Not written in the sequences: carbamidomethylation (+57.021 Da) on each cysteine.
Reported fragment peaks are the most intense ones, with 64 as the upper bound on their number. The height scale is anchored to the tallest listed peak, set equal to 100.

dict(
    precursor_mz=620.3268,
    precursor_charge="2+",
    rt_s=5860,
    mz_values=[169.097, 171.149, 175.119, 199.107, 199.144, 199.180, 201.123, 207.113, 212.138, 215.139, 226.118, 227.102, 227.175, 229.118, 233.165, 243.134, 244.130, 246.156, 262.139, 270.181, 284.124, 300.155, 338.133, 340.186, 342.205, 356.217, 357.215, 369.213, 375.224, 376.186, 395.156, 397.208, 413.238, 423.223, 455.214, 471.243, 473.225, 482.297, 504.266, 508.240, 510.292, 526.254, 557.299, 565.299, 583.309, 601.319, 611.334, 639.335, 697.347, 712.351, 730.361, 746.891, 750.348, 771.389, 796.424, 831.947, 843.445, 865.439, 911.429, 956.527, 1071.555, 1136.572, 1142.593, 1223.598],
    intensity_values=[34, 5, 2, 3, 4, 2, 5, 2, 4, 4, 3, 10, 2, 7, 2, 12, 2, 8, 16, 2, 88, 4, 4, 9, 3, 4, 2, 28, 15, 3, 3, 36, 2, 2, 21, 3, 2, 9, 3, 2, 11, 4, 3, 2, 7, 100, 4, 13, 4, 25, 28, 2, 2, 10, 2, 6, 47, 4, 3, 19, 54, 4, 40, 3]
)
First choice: PADLLEPELDK (99%)
Chemical formula: C55H90N12O20 | Calculated mass: 1238.6394 Da | Precursor error: -0.3 ppm | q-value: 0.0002 | From protein: Oxaloacetate decarboxylase alpha chain (oadA, O67544) | Location: 401-411 | Protein's organism: Aquifex aeolicus | Observed mass: 1238.639 Da | Order not fixed by the main ion series: D10-K11
Assigned peaks: 169.097 -> b2; 199.107 -> internal-EP-28; 199.180 -> internal-LL-28; 201.123 -> internal-DL-28; 215.139 -> internal-LE-28; 227.102 -> internal-EP; 227.175 -> internal-LL; 229.118 -> internal-DL; 243.134 -> internal-LE; 244.130 -> y2-18; 262.139 -> y2; 284.124 -> b3; 300.155 -> internal-ADL; 340.186 -> internal-LEP; 342.205 -> internal-DLL; 356.217 -> internal-LLE; 357.215 -> y3-18; 369.213 -> a4; 375.224 -> y3; 397.208 -> b4; 413.238 -> internal-ADLL; 455.214 -> internal-PELD; 471.243 -> internal-DLLE; 482.297 -> a5; 504.266 -> y4; 510.292 -> b5; 583.309 -> y5-18; 601.319 -> y5; 639.335 -> b6; 712.351 -> y6-18; 730.361 -> y6; 843.445 -> y7; 956.527 -> y8; 1071.555 -> y9; 1142.593 -> y10

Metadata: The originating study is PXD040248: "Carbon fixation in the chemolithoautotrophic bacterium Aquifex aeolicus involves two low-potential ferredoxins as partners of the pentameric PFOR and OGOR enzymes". organism=Aquifex aeolicus. Conditions of this sample: strain: VF5; material: cells; medium: SME mineral medium with thiosulfate under H2/CO2; time: late exponential phase; extract: total protein extract (5% SDS), S-Trap digestion. Enzyme used for proteolysis: trypsin. For these measurements the instrument was Q Exactive and fragmentation was done by HCD.